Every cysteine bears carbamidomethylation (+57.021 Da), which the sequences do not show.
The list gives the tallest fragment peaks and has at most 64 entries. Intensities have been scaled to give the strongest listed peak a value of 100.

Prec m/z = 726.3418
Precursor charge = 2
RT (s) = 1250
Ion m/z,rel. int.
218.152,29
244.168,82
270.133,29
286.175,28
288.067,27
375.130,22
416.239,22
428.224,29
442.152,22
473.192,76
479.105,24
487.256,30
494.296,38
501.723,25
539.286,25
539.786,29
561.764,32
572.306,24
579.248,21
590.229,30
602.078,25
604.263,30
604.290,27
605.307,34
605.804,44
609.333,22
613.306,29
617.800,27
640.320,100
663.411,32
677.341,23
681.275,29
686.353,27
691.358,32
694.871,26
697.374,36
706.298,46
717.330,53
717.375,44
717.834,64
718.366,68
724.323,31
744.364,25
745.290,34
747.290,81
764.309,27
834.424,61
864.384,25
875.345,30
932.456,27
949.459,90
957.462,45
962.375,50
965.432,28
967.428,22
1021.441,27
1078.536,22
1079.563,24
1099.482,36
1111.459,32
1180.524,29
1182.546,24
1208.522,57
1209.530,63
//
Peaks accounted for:
y(2) +PK 244.168
y(7) 834.424
y(8) +D 949.459
y(9)++ +K 539.286
y(11)++ +AM 640.320
b(4) 375.130
b(7) +KDE 747.290
b(8) +Q 875.345
b(9) +S 962.375
b(11) +FV 1208.522
b(9)-NH3++ 473.192
a(11) 1180.524
precursor-H2O++ 717.330
precursor-NH3++ 717.834
y(9)++ iso1 539.786
b(11) iso1 1209.530
Plausible peptides: {"GDAMKDEQSFVPK": 0.99}
Mods: none
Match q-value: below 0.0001
Protein: Methylenetetrahydrofolate reductase (NU08_1112, A0A444W3S2)
Order not fixed by the main ion series: G1-D2, A3-M4, F10-V11, P12-K13

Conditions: organism=Flavobacterium sp. F52. Sample conditions: material: whole cells; medium: minimal A medium with glucose. Peptides were generated by digestion with trypsin. Acquisition was done on Orbitrap Fusion.